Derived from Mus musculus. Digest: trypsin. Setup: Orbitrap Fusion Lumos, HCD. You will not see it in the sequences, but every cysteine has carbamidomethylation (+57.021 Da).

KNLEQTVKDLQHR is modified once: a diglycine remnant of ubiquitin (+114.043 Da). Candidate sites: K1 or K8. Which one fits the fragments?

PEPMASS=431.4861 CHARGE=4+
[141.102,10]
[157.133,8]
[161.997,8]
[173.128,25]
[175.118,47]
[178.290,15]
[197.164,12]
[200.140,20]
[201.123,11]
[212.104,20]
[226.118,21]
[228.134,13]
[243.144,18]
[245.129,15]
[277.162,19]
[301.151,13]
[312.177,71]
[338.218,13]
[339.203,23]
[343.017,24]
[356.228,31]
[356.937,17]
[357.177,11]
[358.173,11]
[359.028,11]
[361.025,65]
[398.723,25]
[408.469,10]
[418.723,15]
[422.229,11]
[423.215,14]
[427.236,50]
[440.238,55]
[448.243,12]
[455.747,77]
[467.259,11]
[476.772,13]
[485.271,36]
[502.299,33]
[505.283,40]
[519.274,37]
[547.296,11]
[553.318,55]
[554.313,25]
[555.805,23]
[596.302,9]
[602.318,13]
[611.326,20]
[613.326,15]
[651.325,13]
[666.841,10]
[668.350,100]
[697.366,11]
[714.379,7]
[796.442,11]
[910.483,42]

The modified site is K8, giving KNLEQTVK(+114.04)DLQHR. K8 accounts for y6 2+ at 455.747, y7 2+ at 505.283 and y6 at 910.483, which K1 cannot do.

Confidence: confident
Ion assignments: 668.350 [y5], 455.747 [y6 2+], 312.177 [y2], 440.238 [y3], 553.318 [y4], 427.236 [parent-NH3 4+], 175.118 [y1], 910.483 [y6], 505.283 [y7 2+], 485.271 [b4], 356.228 [b3], 173.128 [int TV-CO], 555.805 [y8 2+], 339.203 [b3-NH3], 226.118 [b2-NH3], 611.326 [y9-NH3 2+], 200.140 [int NL-CO], 277.162 [y4 2+], 243.144 [b2], 613.326 [b5], 423.215 [y3-NH3], 228.134 [int NL], 651.325 [y5-NH3], 338.218 [b3-H2O], 201.123 [int TV], 697.366 [b11-H2O 2+], 467.259 [b4-H2O], 547.296 [y8-NH3 2+], 357.177 [int NLE], 358.173 [int K(+114.04)D], 596.302 [b5-NH3], 714.379 [b6]